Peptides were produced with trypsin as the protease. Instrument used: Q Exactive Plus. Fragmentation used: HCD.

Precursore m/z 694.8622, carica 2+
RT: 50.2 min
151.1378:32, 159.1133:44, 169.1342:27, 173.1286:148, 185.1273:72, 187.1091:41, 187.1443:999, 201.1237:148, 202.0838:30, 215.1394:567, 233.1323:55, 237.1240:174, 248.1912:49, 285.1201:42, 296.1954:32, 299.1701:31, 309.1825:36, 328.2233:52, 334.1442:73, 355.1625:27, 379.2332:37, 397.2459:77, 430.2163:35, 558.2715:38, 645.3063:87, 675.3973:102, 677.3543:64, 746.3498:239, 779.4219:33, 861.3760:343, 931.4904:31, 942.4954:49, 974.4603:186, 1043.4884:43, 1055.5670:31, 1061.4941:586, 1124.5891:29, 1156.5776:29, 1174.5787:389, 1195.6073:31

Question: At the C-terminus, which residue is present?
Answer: That is arginine (R).

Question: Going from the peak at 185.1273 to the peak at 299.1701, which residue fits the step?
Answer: The gap comes to 114.0428. The residue that fits is asparagine (N), residue mass 114.0429.

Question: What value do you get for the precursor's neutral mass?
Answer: Computed: 1387.710 Da. Method: (m/z − 1.00728) × 2.

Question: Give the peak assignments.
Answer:
y1	185.1273
y2	299.1701
y4	558.2715
y5	645.3063
y6	746.3498
y7	861.3760
y8	974.4603
y9	1061.4941
y10	1174.5787
b2	215.1394
b3	328.2233
y9-H2O	1043.4884
y10-H2O	1156.5776
b4-H2O	397.2459
a2	187.1443
int IS-CO	173.1286
int IS	201.1237

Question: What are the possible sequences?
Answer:
1) TIISLDTSQMNR[+10.0083] (almost certain, 99%)